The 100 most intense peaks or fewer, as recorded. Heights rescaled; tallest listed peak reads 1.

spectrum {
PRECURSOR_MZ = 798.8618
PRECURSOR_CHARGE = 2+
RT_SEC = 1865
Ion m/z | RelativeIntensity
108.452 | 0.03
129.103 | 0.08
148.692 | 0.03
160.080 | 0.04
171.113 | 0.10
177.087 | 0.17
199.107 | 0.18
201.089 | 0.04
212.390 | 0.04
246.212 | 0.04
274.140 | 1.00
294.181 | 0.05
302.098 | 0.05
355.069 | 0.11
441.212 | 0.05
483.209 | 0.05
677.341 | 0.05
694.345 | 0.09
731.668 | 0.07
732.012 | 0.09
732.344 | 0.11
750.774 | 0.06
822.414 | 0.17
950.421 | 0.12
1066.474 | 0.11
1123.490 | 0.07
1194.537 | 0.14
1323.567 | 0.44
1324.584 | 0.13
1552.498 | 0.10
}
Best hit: HVQESLQDEGAEPTG [very strong]
Mass error: +1.7 ppm; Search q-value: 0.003; Residues the ladder does not order: H1-L6, D8-E9, T14-G15
Fragment matches:
171.11 → int. PT-CO
177.09 → y2
199.11 → int. PT
274.14 → y3
302.10 → int. DEG
694.35 → b6
822.41 → b7
1066.47 → b9
1123.49 → b10
1194.54 → b11
1323.57 → b12

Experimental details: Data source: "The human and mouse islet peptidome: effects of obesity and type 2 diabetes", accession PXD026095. Species listed for the study: Homo sapiens and Mus musculus. Islet or cell lysis in guanidine HCl, organic solvent precipitation, Oasis PRiME HLB µElution SPE, reduction and alkylation of lysates; nano LC-ESI positive on Q Exactive Plus, top-10 DDA plus targeted product ion scans; PEAKS search. The peptides were measured without protease digestion.